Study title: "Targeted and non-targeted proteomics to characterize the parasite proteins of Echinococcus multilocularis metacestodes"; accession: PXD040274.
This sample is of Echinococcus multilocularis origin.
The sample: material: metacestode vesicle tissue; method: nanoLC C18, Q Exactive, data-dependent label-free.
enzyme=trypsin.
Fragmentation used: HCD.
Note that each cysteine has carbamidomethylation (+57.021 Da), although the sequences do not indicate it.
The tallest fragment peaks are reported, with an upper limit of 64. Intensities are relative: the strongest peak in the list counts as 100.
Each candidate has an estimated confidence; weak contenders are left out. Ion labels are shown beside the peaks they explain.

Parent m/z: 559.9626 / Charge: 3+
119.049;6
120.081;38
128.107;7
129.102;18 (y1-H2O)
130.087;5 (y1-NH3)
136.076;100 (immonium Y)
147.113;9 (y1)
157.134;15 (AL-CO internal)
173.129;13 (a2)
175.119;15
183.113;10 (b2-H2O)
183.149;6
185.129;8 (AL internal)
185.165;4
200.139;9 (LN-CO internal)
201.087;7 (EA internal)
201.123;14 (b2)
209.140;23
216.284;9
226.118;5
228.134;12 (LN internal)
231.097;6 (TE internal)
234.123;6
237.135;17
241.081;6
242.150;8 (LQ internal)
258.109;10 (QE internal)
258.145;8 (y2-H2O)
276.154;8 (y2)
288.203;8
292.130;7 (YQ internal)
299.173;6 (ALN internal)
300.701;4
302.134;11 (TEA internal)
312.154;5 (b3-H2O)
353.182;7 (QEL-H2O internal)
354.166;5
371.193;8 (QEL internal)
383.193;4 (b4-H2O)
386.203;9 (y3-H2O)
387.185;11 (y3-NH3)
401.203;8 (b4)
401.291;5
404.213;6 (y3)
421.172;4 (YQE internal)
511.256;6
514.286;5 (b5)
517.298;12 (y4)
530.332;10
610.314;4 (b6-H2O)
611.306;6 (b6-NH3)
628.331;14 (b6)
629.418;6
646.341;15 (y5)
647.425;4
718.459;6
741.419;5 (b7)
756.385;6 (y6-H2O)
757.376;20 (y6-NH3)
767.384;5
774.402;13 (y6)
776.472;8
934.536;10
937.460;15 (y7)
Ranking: {"VTEALNIYQELQEK": 0.99}
Mass error: +2.3 ppm; Matched intensity: 68%; Bond coverage: 11 of 13; Protein: Coatomer subunit epsilon (EmuJ_000981700, A0A068YC43); Residues: 187-200; Order not fixed by the main ion series: V1-T2, E3-A4